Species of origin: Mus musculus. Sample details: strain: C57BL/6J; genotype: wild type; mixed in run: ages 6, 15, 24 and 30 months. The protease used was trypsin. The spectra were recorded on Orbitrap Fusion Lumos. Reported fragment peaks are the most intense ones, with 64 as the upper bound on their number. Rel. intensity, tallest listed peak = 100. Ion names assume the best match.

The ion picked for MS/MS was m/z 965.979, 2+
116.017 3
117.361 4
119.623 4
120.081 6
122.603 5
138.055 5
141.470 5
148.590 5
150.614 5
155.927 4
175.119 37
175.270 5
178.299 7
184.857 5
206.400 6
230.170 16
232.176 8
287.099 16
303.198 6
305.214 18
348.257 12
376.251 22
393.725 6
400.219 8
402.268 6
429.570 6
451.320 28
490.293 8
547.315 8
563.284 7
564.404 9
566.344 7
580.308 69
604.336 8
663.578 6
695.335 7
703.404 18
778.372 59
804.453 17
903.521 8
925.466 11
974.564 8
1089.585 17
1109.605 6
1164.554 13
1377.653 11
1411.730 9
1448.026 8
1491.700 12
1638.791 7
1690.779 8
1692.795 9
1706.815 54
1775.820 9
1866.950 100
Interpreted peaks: 580.308 is y4, 778.372 is y6-CH4SO, 175.119 is y1, 376.251 is b1, 703.404 is b5, 305.214 is cleaved tag, 804.453 is b6, 1089.585 is b9, 1164.554 is y10-CH4SO, 1491.700 is y14-CH4SO, 348.257 is a1, 604.336 is b4, 400.219 is y3-NH3, 974.564 is b8, 547.315 is b3, 903.521 is b7, 490.293 is b2, 695.335 is y5, 563.284 is y4-NH3
Top candidate: [+304.2071]-ANGGVTVADM[+15.9949]DYIER
Confidence in the match: very strong, 99%
Explained intensity: 46%
Bond coverage: 12 of 14
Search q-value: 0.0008